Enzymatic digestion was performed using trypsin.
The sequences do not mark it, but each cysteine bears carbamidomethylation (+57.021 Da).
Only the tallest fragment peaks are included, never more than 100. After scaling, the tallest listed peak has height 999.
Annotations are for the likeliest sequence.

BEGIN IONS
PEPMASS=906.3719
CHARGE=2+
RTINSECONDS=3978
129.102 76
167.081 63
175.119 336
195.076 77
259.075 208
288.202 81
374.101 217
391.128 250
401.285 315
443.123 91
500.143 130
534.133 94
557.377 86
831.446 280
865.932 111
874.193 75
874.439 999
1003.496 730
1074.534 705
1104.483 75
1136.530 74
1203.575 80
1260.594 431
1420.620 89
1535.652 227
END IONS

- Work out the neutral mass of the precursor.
  Mass (neutral) 1810.729 Da, computed as (m/z − 1.00728) × 2.

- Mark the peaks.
  y1 +R (175.119), y2 +I (288.202), y3 +L (401.285), y5 +GV (557.377), y7 +NC (831.446), y9 +GD (1003.496), y10 +A (1074.534), y11 +E (1203.575), y12 +G (1260.594), y13 +C (1420.620), y14 +D (1535.652), b2-H2O (259.075), b3-H2O (374.101), b4-H2O (534.133)

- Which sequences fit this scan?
  EM(ox)DCGEAGDNCGVLIR
Reliability: 0.99
Not ruled out: none

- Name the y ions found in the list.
  y1, y2, y3, y5, y7, y9, y10, y11, y12, y13 and y14.